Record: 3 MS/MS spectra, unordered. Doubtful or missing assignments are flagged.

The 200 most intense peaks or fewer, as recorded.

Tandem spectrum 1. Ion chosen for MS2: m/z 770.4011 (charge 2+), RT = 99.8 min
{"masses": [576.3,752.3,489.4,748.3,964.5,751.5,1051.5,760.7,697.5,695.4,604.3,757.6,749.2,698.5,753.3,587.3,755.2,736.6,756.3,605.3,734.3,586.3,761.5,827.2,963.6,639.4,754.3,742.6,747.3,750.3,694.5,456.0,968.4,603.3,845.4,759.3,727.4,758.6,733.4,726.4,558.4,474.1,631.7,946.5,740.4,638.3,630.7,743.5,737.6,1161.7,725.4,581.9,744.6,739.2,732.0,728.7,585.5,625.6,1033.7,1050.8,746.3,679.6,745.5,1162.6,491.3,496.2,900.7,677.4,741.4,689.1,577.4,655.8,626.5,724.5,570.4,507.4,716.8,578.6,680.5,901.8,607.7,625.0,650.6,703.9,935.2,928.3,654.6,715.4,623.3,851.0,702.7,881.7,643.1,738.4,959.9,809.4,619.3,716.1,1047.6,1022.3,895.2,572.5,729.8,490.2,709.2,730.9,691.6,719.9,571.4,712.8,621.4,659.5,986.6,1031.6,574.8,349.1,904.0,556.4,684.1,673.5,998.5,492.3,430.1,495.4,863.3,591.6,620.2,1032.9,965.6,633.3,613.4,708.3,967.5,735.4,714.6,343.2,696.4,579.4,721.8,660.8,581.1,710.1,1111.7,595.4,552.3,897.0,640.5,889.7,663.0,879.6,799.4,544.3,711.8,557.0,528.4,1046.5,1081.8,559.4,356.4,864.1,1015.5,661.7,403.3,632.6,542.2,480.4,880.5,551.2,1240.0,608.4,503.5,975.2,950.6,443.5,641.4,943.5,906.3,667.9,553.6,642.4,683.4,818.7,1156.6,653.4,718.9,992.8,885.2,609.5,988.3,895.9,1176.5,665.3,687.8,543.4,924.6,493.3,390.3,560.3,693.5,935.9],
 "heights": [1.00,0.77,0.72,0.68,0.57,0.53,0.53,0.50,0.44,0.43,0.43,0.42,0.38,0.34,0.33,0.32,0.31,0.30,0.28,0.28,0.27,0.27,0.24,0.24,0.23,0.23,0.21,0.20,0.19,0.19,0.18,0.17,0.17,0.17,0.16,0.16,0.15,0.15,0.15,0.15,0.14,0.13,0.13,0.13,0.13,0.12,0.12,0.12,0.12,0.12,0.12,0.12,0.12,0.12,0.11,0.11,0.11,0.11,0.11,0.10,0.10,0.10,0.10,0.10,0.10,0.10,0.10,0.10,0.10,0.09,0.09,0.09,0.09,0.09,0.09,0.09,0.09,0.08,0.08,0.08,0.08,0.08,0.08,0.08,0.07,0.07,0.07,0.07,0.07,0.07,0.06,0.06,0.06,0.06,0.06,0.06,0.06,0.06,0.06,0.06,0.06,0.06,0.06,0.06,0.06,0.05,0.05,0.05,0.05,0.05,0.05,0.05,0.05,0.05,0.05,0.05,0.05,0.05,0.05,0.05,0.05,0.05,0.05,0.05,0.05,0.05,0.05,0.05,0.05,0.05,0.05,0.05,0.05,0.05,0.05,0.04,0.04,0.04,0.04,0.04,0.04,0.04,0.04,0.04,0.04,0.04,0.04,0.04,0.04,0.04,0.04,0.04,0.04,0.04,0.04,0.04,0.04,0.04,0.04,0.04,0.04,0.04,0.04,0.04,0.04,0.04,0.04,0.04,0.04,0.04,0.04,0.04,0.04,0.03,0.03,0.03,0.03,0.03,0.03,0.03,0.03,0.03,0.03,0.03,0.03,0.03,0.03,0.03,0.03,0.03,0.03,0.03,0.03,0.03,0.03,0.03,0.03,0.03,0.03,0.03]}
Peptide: DFPVISSVLSPC[+57.0215]GR[+6.0201], 0.30
Matched peaks: 544.3 = a(5), 639.4 = y(12) 2+, 695.4 = y(6), 696.4 = y(6) 13C, 746.3 = b(7), 845.4 = b(8), 968.4 = y(9)

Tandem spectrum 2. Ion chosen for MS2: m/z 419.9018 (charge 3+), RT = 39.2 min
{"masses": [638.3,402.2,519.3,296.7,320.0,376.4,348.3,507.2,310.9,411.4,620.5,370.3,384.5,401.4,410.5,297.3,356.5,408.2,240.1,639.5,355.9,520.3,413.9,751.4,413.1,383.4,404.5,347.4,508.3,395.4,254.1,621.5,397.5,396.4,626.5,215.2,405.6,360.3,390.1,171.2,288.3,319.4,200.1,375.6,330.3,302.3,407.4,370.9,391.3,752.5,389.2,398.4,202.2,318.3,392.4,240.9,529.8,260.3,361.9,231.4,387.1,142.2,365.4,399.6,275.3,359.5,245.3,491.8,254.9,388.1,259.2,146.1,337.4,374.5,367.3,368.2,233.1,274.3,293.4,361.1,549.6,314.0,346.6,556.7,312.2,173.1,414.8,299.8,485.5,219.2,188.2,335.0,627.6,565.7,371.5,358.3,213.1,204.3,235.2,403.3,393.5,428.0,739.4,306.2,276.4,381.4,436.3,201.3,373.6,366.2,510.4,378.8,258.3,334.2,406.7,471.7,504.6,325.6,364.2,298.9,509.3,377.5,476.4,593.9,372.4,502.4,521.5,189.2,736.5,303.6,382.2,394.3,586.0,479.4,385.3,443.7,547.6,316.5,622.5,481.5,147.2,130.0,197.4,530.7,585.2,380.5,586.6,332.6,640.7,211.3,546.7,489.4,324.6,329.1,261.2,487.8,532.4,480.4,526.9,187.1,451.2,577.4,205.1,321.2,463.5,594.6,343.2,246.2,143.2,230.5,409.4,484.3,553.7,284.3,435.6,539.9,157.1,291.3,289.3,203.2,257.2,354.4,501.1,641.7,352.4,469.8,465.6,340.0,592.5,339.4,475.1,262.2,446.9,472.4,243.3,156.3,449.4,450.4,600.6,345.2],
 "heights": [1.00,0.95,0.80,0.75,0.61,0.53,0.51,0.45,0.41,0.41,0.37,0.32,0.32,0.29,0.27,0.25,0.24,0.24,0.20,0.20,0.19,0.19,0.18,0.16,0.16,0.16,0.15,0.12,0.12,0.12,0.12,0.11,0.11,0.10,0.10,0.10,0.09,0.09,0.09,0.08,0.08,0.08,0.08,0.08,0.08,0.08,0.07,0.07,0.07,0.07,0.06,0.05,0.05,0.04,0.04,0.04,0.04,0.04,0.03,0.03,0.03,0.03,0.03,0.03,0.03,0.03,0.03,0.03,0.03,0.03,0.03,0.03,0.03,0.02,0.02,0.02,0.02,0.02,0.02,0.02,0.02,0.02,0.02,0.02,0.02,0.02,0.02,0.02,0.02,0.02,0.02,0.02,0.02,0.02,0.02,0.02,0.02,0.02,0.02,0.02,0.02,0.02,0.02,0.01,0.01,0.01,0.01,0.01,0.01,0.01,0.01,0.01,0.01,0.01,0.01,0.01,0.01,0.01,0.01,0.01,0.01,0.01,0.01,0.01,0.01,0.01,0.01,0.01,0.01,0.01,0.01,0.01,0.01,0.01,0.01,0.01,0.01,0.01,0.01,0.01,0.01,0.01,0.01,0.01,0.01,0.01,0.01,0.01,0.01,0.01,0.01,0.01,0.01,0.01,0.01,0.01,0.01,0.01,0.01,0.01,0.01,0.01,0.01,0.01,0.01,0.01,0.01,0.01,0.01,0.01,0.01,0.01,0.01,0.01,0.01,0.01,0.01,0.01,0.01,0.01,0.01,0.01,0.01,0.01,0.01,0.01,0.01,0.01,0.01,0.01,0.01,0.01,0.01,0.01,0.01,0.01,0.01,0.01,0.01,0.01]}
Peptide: AQHAVILDQEK[+6.0201], 0.95
Matched peaks: 200.1 = b(2), 254.1 = b(5) 2+, 310.9 = b(6) 2+, 320.0 = y(5) 2+, 376.4 = y(6) 2+, 408.2 = b(4), 409.4 = b(4) 13C, 413.9 = precursor-H2O 3+, 507.2 = b(5), 529.8 = y(9) 2+, 620.5 = b(6), 621.5 = b(6) 13C, 638.3 = y(5), 639.5 = y(5) 13C, 751.4 = y(6), 752.5 = y(6) 13C

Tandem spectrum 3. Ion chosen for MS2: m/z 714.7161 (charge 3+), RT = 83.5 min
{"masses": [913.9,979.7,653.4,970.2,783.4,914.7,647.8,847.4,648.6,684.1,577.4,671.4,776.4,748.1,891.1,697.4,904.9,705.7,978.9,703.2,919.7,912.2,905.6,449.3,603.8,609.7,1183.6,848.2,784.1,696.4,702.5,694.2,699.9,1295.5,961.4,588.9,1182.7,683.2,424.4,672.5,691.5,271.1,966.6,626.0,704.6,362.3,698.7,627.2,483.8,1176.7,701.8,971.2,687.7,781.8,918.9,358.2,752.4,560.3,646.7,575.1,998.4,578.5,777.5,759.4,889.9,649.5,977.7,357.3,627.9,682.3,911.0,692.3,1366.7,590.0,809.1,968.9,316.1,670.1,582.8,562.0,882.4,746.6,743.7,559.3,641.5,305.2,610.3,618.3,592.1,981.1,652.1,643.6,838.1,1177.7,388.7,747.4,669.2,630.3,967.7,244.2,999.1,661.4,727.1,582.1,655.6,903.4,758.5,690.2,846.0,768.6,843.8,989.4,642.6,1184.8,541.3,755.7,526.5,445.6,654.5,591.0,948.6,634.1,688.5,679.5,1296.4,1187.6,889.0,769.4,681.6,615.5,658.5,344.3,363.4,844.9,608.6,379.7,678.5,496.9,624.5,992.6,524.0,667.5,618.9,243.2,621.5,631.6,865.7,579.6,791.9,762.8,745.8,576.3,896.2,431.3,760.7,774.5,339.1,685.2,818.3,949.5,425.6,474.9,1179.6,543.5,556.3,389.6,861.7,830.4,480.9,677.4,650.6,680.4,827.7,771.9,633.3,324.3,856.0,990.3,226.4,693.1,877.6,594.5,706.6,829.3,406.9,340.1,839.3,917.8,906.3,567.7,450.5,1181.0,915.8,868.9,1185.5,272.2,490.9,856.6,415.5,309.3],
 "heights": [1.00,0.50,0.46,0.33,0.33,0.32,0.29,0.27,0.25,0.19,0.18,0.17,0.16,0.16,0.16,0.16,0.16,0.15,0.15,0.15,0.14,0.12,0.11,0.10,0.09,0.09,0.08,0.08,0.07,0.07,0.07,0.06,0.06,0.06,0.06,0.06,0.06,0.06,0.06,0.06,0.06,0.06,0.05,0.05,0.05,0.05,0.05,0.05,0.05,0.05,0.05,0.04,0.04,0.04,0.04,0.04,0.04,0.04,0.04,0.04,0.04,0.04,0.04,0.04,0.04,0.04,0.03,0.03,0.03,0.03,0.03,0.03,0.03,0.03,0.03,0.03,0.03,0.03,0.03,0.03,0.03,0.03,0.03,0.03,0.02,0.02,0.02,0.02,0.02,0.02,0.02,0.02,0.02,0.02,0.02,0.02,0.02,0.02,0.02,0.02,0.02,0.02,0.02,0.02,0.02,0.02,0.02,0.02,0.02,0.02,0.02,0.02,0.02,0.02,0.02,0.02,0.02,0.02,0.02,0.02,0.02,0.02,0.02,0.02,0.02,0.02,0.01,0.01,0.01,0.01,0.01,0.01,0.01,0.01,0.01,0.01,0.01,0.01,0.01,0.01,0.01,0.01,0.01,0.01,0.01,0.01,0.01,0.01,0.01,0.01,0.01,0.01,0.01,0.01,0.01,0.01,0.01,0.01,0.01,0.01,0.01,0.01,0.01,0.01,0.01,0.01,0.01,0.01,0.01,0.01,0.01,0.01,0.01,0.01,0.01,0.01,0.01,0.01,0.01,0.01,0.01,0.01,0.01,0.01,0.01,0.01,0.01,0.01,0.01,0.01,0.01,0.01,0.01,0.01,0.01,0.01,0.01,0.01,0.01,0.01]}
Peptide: LSIYLPSAM[+15.9949]DEPVVYN[+0.9840]GKK at M+1, 0.20; else LSIYLPSAM[+15.9949]DEPVVYNGKK at M+2, 0.20
Deamidation and a 13C precursor both add about 1 Da.
Matched peaks under the best match: 449.3 = a(4), 647.8 = y(17) 3+, 684.1 = y(12) 2+, 776.4 = y(14) 2+, 905.6 = y(8) or b(16) 2+, 914.7 = y(16) 2+

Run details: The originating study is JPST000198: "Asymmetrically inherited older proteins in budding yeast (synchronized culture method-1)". The sample originates from Saccharomyces cerevisiae. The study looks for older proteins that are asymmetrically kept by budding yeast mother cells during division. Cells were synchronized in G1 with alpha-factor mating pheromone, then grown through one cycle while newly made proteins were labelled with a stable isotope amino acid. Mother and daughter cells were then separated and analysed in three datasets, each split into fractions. Protease: trypsin. MS/MS acquired on LTQ Orbitrap. The fragment scans are low resolution (about ±0.5 m/z).